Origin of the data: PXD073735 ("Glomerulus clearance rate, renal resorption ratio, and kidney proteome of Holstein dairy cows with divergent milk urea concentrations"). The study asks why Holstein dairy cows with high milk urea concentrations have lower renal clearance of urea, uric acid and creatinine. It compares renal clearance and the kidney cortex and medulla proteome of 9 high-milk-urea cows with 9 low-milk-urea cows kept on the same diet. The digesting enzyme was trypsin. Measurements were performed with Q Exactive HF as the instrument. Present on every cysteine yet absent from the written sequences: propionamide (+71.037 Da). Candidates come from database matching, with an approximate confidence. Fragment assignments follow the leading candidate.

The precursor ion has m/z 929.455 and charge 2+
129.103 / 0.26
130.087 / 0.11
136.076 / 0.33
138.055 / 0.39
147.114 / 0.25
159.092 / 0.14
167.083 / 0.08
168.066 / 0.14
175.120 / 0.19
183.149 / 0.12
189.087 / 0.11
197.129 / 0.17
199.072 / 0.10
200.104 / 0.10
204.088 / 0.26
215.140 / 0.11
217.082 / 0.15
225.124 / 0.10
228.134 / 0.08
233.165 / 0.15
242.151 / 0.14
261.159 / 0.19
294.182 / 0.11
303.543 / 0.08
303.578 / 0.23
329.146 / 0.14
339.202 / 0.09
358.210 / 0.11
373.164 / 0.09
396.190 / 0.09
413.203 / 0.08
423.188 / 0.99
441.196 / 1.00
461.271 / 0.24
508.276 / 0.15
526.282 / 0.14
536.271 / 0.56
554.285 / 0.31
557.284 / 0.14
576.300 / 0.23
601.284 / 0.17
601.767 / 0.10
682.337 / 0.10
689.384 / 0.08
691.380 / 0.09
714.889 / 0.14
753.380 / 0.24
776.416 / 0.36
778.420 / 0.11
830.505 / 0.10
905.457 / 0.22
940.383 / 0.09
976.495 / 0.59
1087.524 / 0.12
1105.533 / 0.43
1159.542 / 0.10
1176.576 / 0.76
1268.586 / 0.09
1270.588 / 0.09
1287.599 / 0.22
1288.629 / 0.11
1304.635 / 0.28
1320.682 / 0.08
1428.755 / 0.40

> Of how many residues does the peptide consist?
17 residues.

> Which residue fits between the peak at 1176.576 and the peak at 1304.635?
Difference 128.059, in line with glutamine (Q) (residue mass 128.059).

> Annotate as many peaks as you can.
129.103,y1-H2O+
130.087,y1-NH3+
147.114,y1+
189.087,internal-DT-CO
197.129,a2+
199.072,internal-DT-H2O
200.104,internal-QA
215.140,internal-TL
217.082,internal-DT
225.124,b2+
242.151,internal-LQ
329.146,internal-QAE
413.203,a4+
423.188,b4-H2O+
441.196,b4+
461.271,y4+
536.271,b5-H2O+
554.285,b5+
576.300,y5+
682.337,b6+
689.384,y6+
753.380,b7+
776.416,y7+
905.457,y8+
976.495,y9+
1087.524,y10-H2O+
1105.533,y10+
1159.542,y11-NH3+
1176.576,y11+
1287.599,y12-NH3+
1304.635,y12+

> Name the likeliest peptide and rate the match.
[Gln->pyro-Glu]-QLDTLQAEAESLDNTVK
Est. probability: 99%

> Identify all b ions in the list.
b2, b4, b5, b6 and b7.

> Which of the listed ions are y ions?
y1, y4, y5, y6, y7, y8, y9, y10, y11 and y12.